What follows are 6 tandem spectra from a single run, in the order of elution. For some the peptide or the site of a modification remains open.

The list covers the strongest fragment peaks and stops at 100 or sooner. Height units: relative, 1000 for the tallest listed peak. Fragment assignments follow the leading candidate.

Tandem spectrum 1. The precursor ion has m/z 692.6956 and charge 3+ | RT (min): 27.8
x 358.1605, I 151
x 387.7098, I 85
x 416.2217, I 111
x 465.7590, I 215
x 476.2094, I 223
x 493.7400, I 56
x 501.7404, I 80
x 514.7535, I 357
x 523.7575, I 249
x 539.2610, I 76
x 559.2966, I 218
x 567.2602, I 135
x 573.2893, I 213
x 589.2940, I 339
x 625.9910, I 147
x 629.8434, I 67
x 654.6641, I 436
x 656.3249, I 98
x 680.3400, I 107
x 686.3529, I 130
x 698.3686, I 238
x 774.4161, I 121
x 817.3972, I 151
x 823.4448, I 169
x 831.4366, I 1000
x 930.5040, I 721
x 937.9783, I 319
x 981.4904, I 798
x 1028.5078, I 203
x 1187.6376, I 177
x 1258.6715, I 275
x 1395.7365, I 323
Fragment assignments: no assignments
Likeliest peptide: no reliable match

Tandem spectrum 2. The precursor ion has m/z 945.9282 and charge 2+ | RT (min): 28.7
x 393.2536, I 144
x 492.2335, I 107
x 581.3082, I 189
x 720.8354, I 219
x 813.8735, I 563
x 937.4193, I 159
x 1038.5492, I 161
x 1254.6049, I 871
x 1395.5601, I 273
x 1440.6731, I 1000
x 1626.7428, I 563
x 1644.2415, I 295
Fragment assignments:
393.2536 y3 +FVK
581.3082 y5 +GM
1038.5492 y9
1254.6049 y11 +SE
1440.6731 y13 +GE
720.8354 y13^2
1626.7428 y15 +GE
813.8735 y15^2
937.4193 p-NH3^2
Likeliest peptide: YTGEGESEEAKEGMFVK, 90%
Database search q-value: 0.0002

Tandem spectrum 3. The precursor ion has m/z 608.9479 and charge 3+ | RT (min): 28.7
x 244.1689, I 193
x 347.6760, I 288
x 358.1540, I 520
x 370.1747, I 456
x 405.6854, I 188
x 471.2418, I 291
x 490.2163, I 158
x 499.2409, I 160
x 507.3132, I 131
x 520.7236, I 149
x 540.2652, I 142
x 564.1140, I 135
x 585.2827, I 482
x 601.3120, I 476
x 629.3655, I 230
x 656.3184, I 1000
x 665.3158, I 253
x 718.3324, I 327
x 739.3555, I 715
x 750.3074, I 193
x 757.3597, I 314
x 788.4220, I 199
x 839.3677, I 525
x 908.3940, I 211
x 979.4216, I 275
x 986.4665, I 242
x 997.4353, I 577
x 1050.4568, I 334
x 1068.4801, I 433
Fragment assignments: no assignments
Likeliest peptide: no peptide assigned

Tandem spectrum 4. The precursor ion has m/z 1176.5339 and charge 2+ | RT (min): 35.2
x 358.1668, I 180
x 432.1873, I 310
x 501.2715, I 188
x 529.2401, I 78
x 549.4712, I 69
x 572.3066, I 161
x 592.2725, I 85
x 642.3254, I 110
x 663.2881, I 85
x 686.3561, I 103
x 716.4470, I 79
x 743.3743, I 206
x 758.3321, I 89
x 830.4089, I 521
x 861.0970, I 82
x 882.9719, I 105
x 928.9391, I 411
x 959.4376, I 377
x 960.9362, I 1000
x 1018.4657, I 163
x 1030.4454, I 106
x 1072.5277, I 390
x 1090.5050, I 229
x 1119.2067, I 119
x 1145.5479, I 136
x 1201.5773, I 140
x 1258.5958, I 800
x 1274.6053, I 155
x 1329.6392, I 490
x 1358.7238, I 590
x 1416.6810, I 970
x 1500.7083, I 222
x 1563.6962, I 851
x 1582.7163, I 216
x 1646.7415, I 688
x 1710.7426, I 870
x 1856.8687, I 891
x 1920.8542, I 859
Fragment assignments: no assignments
Likeliest peptide: not identified

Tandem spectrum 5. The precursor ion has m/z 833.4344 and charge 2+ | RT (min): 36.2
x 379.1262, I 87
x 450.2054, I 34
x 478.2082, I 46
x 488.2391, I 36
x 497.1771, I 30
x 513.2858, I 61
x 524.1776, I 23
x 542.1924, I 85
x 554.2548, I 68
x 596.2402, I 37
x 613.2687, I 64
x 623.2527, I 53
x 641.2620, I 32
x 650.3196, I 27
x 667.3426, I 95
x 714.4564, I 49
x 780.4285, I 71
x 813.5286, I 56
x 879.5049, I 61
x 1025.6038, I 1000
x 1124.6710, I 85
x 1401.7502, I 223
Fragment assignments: no assignments
Likeliest peptide: no confident match

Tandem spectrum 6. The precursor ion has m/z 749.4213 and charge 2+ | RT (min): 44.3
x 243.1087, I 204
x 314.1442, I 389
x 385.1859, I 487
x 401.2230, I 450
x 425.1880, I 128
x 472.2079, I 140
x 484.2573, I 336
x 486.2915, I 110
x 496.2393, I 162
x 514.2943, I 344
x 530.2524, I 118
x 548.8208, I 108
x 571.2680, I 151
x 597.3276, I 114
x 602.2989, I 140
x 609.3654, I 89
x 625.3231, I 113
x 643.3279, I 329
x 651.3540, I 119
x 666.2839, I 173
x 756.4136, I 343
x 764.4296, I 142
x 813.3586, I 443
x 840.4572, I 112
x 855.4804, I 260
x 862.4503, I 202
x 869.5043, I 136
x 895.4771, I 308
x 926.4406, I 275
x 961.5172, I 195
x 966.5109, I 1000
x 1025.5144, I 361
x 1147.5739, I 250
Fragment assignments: no assignments
Likeliest peptide: no peptide assigned

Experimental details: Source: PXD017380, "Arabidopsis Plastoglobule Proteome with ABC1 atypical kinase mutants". Sampled organism(s): Arabidopsis thaliana. The study asks how loss of ABC1 atypical kinases changes the protein composition of chloroplast plastoglobules and thylakoids in Arabidopsis. Wild type and null mutants abc1k1, abc1k3 and abc1k6 were grown on soil, and plastoglobule and thylakoid proteins were separated on two gels (biological replicates). Each lane was cut into gel slices and analysed by label-free LC-MS/MS. The sample: strain: Col-0; time: 2.5 weeks growth; medium: soil, 16 hour photoperiod. Peptides were produced with trypsin as the protease. Mass spectrometer used: Q Exactive.